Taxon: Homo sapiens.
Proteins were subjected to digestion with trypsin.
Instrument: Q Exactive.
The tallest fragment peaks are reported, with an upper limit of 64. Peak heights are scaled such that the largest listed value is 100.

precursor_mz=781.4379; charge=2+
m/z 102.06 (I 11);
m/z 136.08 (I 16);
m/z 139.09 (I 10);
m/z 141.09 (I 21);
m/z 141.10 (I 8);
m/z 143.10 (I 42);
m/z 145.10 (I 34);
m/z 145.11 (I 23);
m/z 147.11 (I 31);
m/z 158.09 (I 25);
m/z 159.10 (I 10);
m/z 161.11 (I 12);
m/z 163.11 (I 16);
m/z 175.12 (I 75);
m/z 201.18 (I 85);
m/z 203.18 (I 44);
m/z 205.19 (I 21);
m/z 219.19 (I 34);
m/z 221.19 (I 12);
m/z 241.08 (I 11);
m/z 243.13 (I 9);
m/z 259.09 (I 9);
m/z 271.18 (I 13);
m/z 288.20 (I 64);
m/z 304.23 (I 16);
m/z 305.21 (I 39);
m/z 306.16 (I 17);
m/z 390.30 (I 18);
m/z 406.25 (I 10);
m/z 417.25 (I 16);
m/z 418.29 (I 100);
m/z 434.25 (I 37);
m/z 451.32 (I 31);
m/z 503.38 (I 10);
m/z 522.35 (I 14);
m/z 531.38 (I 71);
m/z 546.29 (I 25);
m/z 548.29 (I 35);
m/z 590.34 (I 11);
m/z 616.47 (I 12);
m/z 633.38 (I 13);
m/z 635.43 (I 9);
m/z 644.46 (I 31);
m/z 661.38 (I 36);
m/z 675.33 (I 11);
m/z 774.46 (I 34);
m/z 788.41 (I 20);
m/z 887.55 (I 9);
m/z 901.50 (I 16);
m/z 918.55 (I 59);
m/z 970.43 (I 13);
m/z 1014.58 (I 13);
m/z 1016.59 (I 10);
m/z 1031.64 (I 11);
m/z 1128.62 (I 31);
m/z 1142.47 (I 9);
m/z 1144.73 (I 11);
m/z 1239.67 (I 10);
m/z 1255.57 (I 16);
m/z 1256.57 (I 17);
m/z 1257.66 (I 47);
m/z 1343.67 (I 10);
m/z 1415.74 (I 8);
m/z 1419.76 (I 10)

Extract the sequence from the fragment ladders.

Given a precursor m/z of 781.4379 and a charge of 2+, the neutral mass equals 1560.861 Da.

In the y series, reading runs from the C-terminus and begins at water plus a proton (19.018):
y1 175.12: +156.10 = R
y2 288.20: +113.08 = L/I
y3 417.25: +129.05 = E
y4 546.29: +129.04 = E
y5 675.33: +129.04 = E
y6 788.41: +113.08 = L/I
y7 901.50: +113.09 = L/I
y8 1014.58: +113.08 = L/I
y9 1128.62: +114.04 = N
From: last y ion; to: whole peptide (MH+); difference: 433.25 = E with the terminal +304.21

The b series is read from the N-terminus and starts from a proton (1.007):
b1 434.25: +433.24 = E with the terminal +304.21
b2 548.29: +114.04 = N
b3 661.38: +113.09 = L/I
b4 774.46: +113.08 = L/I
b5 887.55: +113.09 = L/I
b6 1016.59: +129.04 = E

The sequence assigned to this spectrum is [+304.2054]-ENLLLEEELR, and its computed mass is 1560.867 Da. Caveat: nothing in these steps tells L from I.

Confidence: 99%
Assignments:
102.06 imm. E
158.09 y1-17
175.12 y1
271.18 y2-17
288.20 y2
406.25 a1
417.25 y3
434.25 b1
546.29 y4
548.29 b2
633.38 a3
661.38 b3
675.33 y5
774.46 b4
788.41 y6
887.55 b5
901.50 y7
1014.58 y8
1016.59 b6
1128.62 y9
1257.66 b8-17